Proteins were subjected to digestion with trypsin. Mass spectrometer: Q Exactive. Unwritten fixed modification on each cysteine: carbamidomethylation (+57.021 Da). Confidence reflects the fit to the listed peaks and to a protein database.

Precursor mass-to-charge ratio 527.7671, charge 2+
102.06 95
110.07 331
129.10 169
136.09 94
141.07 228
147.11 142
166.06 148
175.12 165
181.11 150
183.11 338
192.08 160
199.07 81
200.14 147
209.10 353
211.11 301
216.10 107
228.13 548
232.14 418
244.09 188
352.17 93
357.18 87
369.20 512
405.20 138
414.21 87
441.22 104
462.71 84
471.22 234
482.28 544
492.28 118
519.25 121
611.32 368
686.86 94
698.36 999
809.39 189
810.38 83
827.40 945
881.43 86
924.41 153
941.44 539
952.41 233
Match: LNESELHGR
ID confidence: 0.99
Theoretical neutral mass: 1053.5203 Da
Matched intensity: 74%
Bond coverage: 8 of 8
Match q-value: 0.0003
Residues whose order the peaks leave open: none
Fragment annotation: 102.06 = Imm-E, 110.07 = Imm-H, 175.12 = y1, 200.14 = a2, 211.11 = b2-NH3, 216.10 = internal-NE-CO, 228.13 = b2, 232.14 = y2, 244.09 = internal-NE, 352.17 = y3-NH3, 357.18 = b3, 369.20 = y3, 405.20 = y7-H2O²⁺, 414.21 = y7²⁺, 462.71 = y8-NH3²⁺, 471.22 = y8²⁺, 482.28 = y4, 519.25 = prec-NH3²⁺, 611.32 = y5, 698.36 = y6, 809.39 = y7-H2O, 827.40 = y7, 924.41 = y8-NH3, 941.44 = y8